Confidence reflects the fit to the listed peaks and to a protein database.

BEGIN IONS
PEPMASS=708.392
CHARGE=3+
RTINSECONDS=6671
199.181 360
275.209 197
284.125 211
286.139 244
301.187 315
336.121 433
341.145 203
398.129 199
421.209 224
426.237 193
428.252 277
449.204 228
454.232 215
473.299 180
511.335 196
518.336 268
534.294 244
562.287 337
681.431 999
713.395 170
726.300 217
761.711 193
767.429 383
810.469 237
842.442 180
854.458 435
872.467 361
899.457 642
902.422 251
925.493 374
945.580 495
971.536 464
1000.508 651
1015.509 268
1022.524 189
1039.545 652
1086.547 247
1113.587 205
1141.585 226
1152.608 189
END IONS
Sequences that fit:
  TAVKELETVLNDEPGLLGPK (0.90)
PTMs: none | Elemental formula: C94H159N23O32 | Monoisotopic mass: 2122.1522 Da | Share of listed intensity explained: 39% | Species: Mus musculus
Assignments: int EPG = 284.13, y3 = 301.19, int AVKE = 428.25, b10-NH3²⁺ = 534.29, y7 = 681.43, y8 = 810.47, b8-H2O = 854.46, b8 = 872.47, y9 = 925.49, b9 = 971.54, y10-NH3 = 1022.52, y10 = 1039.55, y11 = 1152.61

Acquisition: The origin of the sample is Mus musculus. Protein digestion was performed with trypsin. Tandem mass spectra were obtained on Orbitrap Exploris 480 by means of HCD fragmentation.